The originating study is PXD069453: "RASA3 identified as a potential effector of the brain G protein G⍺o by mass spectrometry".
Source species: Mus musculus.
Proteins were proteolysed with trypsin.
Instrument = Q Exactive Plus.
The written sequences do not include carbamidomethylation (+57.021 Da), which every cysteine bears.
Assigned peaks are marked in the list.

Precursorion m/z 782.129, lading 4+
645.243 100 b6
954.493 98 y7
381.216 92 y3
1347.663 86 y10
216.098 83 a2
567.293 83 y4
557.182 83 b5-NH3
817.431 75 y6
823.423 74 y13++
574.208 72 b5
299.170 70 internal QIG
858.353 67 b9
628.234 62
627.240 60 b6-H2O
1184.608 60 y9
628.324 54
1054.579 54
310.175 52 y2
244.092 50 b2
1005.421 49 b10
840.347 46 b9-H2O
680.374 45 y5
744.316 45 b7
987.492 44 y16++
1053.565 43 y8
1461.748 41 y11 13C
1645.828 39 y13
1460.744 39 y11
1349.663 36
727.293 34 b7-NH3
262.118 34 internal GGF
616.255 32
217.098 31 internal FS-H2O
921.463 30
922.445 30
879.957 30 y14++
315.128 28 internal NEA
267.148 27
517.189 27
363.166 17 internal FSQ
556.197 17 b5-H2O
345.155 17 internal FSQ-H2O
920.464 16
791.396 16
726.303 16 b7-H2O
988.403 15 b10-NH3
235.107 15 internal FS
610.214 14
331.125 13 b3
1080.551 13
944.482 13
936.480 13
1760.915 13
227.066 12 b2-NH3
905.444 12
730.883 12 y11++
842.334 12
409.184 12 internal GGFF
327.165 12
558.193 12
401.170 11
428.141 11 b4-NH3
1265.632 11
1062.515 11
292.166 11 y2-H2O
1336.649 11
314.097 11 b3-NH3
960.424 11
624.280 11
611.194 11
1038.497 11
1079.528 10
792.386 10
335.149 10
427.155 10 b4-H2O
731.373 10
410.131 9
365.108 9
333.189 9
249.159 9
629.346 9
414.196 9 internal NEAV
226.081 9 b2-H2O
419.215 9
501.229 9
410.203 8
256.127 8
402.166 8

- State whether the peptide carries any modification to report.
  Nope.

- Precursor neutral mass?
  3124.487 Da, obtained as 4 × (m/z − 1.00728).

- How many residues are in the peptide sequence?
  The peptide has 27 residues.

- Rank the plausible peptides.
  QDSNEAVGGFFSQIGQLYMVHHLWAYK (very high, 99%)

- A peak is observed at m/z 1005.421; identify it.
  The peak at m/z 1005.421 is assigned to b10, which represents the first 10 residues (QDSNEAVGGF), charge 1+.

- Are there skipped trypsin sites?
  No site was missed.

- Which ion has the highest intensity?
  The peak at m/z 645.243 is assigned to b6, which represents the first 6 residues (QDSNEA), charge 1+.

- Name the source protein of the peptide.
  Glioblastoma amplified sequence (Nipsnap2, Q7TMG8), residues 209 to 235.